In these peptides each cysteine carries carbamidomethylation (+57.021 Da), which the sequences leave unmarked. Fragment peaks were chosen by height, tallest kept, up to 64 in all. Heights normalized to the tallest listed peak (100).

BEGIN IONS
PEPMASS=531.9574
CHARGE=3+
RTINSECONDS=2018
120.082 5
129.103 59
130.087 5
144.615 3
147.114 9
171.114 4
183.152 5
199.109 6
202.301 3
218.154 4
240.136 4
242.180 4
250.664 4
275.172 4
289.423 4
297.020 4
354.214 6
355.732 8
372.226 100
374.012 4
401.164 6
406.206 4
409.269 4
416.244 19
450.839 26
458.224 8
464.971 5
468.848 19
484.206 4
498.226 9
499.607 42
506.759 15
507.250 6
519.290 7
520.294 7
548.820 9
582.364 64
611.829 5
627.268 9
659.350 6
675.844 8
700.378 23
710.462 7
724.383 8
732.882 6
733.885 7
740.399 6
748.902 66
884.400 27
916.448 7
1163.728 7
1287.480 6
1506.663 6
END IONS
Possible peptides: {"PPTSDEEKKPIPGAK": 0.99}
Mods: none; Calculated monoisotopic mass: 1592.8410 Da; Cleavages seen: 10 of 14; Protein match: Small muscular protein (SMPX, Q9UHP9); Organism: Homo sapiens; Order not shown by the fragments: T3-D5, E7-K8, P10-I11
Interpreted peaks: [(129.103, "y1-H2O"), (130.087, "y1-NH3"), (147.114, "y1"), (171.114, "internal-PT-CO"), (199.109, "internal-PT"), (218.154, "y2"), (275.172, "y3"), (354.214, "y4-H2O"), (355.732, "y7²⁺"), (372.226, "y4"), (498.226, "b5"), (499.607, "y14³⁺"), (506.759, "b9²⁺"), (548.820, "y10²⁺"), (582.364, "y6"), (611.829, "b11²⁺"), (627.268, "b6"), (700.378, "y13²⁺"), (710.462, "y7"), (724.383, "b14²⁺"), (740.399, "y14-NH3²⁺"), (748.902, "y14²⁺"), (884.400, "b8")]

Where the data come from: Sample source (organism): Homo sapiens. The technique used to fragment the peptides was HCD.